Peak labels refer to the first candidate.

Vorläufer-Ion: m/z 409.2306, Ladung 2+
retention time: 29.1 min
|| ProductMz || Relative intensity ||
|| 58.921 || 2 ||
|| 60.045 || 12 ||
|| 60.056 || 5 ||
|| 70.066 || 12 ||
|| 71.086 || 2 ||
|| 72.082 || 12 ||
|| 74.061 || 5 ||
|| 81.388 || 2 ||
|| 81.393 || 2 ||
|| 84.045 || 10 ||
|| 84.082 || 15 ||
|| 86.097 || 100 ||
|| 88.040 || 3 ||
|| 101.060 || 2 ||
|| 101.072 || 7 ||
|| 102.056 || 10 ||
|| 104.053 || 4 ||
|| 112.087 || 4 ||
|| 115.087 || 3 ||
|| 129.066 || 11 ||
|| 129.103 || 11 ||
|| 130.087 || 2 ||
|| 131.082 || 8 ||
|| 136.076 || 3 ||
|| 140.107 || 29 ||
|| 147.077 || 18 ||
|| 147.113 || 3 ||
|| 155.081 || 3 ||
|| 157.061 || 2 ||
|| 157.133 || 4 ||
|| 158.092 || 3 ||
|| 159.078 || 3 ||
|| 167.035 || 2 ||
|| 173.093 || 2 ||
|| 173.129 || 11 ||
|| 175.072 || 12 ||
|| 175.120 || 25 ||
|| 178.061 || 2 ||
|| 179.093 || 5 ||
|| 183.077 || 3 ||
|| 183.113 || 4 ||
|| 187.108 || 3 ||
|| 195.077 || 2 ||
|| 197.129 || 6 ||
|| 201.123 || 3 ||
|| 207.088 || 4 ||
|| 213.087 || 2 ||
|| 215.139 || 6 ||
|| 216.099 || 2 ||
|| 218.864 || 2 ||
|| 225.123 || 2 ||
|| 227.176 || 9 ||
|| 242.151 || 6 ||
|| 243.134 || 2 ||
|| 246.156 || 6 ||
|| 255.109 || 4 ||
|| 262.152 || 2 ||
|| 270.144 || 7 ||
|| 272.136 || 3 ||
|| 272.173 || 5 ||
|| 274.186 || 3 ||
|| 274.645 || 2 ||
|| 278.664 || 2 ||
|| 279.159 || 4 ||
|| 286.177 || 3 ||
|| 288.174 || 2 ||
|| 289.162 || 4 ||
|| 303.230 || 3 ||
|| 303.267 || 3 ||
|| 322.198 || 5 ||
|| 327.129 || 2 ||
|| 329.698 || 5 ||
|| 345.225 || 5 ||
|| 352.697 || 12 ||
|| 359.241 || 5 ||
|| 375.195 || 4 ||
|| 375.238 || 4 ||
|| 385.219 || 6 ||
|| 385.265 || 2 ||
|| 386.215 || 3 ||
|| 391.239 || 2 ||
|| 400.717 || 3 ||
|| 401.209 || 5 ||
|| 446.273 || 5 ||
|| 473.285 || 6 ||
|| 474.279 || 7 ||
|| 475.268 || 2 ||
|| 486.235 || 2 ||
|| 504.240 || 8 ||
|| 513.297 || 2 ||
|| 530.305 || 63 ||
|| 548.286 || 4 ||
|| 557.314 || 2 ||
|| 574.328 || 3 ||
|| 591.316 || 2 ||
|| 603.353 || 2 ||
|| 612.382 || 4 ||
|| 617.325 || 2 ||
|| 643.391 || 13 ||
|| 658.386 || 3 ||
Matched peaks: 175.120 -> y1 +R, 289.162 -> y2 +N, 473.285 -> y3 +K(prop), 530.305 -> y4 +G, 643.391 -> y5 +I, 322.198 -> y5++, 175.072 -> b2 +SS, 158.092 -> y1-NH3, 272.136 -> y2-NH3, 157.061 -> b2-H2O, 270.144 -> b3-H2O, 60.045 -> a1, 147.077 -> a2, 400.717 -> prec-NH3++, 173.129 -> internal SI-CO, 183.113 -> internal SI-H2O, 201.123 -> internal SI, 242.151 -> internal GK(prop), 86.097 -> imm. L/I, 112.087 -> imm. R-NH3
Sequences that fit:
- SSIGK(prop)NR (high)
Modifications: propionylation on K5
Formula: C33H60N12O12
Bonds covered: 5 of 6
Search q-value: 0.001
Source protein: NEDD8-activating enzyme E1 regulatory subunit (NAE1, Q13564)
Location: 79-85
Observed mass: 816.447 Da
Residues the ladder does not order: none

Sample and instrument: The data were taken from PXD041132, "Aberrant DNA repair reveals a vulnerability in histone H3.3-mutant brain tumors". In terms of species, the sample is from Homo sapiens. The proteins had been digested by trypsin. Instrument: Q Exactive HF (fragmentation by HCD).